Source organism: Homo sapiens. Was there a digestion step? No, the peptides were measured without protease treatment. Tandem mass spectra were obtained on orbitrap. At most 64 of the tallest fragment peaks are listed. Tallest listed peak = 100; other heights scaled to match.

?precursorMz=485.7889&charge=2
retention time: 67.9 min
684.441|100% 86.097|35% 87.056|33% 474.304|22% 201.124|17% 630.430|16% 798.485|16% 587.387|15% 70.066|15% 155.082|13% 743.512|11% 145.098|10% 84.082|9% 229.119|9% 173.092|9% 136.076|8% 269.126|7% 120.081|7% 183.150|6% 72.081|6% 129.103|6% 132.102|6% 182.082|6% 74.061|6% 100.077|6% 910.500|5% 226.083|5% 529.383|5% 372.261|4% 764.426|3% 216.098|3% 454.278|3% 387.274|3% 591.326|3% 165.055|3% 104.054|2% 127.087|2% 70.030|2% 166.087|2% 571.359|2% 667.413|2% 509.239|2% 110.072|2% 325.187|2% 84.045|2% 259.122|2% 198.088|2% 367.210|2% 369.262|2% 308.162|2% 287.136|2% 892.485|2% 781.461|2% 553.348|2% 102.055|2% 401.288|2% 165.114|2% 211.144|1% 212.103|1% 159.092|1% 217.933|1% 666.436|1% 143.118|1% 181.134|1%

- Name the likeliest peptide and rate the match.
  - ATNPISRVL | 0.99

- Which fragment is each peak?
  * 132.102 = y1
* 387.274 = y3
* 474.304 = y4
* 587.387 = y5
* 684.441 = y6
* 798.485 = y7
* 173.092 = b2
* 287.136 = b3
* 369.262 = y3-18
* 666.436 = y6-18
* 667.413 = y6-17
* 781.461 = y7-17
* 155.082 = b2-18
* 269.126 = b3-18
* 145.098 = a2
* 183.150 = internal PI-28
* 198.088 = internal TN-18
* 201.124 = internal IS
* 211.144 = internal PI
* 212.103 = internal NP
* 216.098 = internal TN
* 325.187 = internal NPI
* 454.278 = internal PISR
* 553.348 = internal PISRV
* 70.066 = P immonium
* 72.081 = V immonium
* 74.061 = T immonium
* 86.097 = L/I immonium
* 87.056 = N immonium